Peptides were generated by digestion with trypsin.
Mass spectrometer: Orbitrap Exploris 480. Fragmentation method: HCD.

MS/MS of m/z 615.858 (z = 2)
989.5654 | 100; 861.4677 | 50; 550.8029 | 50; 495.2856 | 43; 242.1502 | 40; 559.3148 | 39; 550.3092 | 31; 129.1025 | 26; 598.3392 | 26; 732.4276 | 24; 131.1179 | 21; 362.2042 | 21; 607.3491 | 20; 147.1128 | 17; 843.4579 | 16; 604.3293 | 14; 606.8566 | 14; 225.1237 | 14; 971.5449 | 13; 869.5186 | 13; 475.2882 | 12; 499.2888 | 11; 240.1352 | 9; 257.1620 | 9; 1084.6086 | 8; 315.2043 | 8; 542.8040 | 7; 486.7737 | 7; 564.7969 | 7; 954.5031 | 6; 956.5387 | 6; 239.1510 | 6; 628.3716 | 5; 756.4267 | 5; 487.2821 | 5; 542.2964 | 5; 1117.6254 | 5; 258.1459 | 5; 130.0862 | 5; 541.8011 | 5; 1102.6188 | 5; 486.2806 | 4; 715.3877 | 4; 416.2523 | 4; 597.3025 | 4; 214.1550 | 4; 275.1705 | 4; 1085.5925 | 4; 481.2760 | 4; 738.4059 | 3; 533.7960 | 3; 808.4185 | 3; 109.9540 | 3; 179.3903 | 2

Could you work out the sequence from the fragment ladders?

The precursor's neutral mass is 1229.701 Da, given m/z 615.858 and charge 2+.

y ladder, read from the C-terminal end, beginning with water plus a proton (19.018):
y1 147.1128: +128.0950 = K
y2 275.1705: +128.0577 = Q
y3 362.2042: +87.0337 = S
y4 475.2882: +113.0840 = L/I
y5 604.3293: +129.0411 = E
y6 732.4276: +128.0983 = K
y7 861.4677: +129.0401 = E
y8 989.5654: +128.0977 = K
y9 1117.6254: +128.0600 = Q
From the final y ion to the full peptide (MH+): 113.08 = L/I

Reading the b ions from the N-terminus, with a proton (1.007) as the start:
b2 242.1502: +241.1429 = tentatively L/I + Q, order unknown
b4 499.2888: +257.1386 = tentatively E + K, or R + T, order unknown
b6 756.4267: +257.1379 = tentatively E + K, or R + T, order unknown
b7 869.5186: +113.0919 = L/I
b8 956.5387: +87.0201 = S
b9 1084.6086: +128.0699 = Q
Interval from the last b ion to the full peptide (MH+ less H2O): 128.09 = K

The match is IQKEKEISQK (calculated mass 1229.698 Da). Note that the steps do not separate L from I.

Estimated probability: 0.99
Fragment matches: 989.5654 = y8 | 861.4677 = y7 | 550.8029 = y9-NH3^2 | 495.2856 = y8^2 | 242.1502 = b2 | 559.3148 = y9^2 | 550.3092 = y9-H2O^2 | 129.1025 = y1-H2O | 732.4276 = y6 | 362.2042 = y3 | 607.3491 = precursor-NH3^2 | 147.1128 = y1 | 843.4579 = y7-H2O | 604.3293 = y5 | 606.8566 = precursor-H2O^2 | 225.1237 = b2-NH3 | 971.5449 = y8-H2O | 869.5186 = b7 | 475.2882 = y4 | 499.2888 = b4 | 257.1620 = y2-H2O | 1084.6086 = b9 | 542.8040 = b9^2 | 486.7737 = y8-NH3^2 | 956.5387 = b8 | 756.4267 = b6 | 1117.6254 = y9 | 258.1459 = y2-NH3 | 130.0862 = y1-NH3 | 486.2806 = y8-H2O^2 | 214.1550 = a2 | 275.1705 = y2 | 481.2760 = b4-H2O | 533.7960 = b9-H2O^2